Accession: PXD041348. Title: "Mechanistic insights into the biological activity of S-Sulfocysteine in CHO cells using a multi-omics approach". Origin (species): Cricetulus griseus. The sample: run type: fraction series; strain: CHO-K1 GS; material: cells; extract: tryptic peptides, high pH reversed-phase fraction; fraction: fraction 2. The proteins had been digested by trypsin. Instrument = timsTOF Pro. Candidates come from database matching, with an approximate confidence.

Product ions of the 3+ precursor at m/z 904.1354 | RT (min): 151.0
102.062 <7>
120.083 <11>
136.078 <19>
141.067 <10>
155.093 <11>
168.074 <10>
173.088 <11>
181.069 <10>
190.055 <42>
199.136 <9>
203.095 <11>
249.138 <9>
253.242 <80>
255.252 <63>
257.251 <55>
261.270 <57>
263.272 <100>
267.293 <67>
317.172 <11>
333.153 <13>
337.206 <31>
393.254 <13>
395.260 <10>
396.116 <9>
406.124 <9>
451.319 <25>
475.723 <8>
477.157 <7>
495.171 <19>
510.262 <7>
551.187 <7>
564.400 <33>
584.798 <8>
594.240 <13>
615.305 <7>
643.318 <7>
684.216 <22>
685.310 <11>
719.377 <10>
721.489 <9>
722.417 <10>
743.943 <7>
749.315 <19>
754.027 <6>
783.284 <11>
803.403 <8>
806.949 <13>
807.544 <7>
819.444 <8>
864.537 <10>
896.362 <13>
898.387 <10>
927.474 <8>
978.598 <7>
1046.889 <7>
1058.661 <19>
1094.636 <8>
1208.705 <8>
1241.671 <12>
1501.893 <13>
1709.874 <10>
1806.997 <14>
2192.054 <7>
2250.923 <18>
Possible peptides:
#1 [+42.0106]-M[+15.9949]ESYDVIANQPVVIDNGSGVIK[+304.2071]: 0.90
Modified residues: acetylation on the N-terminus, oxidation on M1 and a TMTpro tag on K22 | Chemical formula: C112[13C]7H193N27[15N]2O40S | Intensity explained: 22% | Bonds covered: 10 of 21 | Protein: ARP1 actin-related protein 1A, centractin alpha (Actr1a, G3HXW9) | Position in protein: 1-22 | Order not shown by the fragments: E2-S3, Y4-D5, A8-Q10, P11-D15, G17-V20
Peaks accounted for:
102.062 <7> <n/a>
120.083 <11> <n/a>
136.078 <19> <imm Y>
141.067 <10> <n/a>
155.093 <11> <n/a>
168.074 <10> <n/a>
173.088 <11> <n/a>
181.069 <10> <n/a>
190.055 <42> <b1>
199.136 <9> <n/a>
203.095 <11> <n/a>
249.138 <9> <n/a>
253.242 <80> <n/a>
255.252 <63> <n/a>
257.251 <55> <n/a>
261.270 <57> <n/a>
263.272 <100> <n/a>
267.293 <67> <n/a>
317.172 <11> <n/a>
333.153 <13> <n/a>
337.206 <31> <n/a>
393.254 <13> <n/a>
395.260 <10> <y5-H2O²⁺>
396.116 <9> <n/a>
406.124 <9> <b3>
451.319 <25> <y1>
475.723 <8> <n/a>
477.157 <7> <n/a>
495.171 <19> <int. ESYD>
510.262 <7> <n/a>
551.187 <7> <b4-H2O>
564.400 <33> <y2>
584.798 <8> <n/a>
594.240 <13> <n/a>
615.305 <7> <n/a>
643.318 <7> <n/a>
684.216 <22> <b5>
685.310 <11> <n/a>
719.377 <10> <n/a>
721.489 <9> <n/a>
722.417 <10> <n/a>
743.943 <7> <n/a>
749.315 <19> <n/a>
754.027 <6> <n/a>
783.284 <11> <b6>
803.403 <8> <n/a>
806.949 <13> <y13-NH3²⁺>
807.544 <7> <n/a>
819.444 <8> <n/a>
864.537 <10> <y6>
896.362 <13> <b7>
898.387 <10> <n/a>
927.474 <8> <n/a>
978.598 <7> <y7>
1046.889 <7> <n/a>
1058.661 <19> <n/a>
1094.636 <8> <n/a>
1208.705 <8> <n/a>
1241.671 <12> <n/a>
1501.893 <13> <y12>
1709.874 <10> <n/a>
1806.997 <14> <n/a>
2192.054 <7> <n/a>
2250.923 <18> <n/a>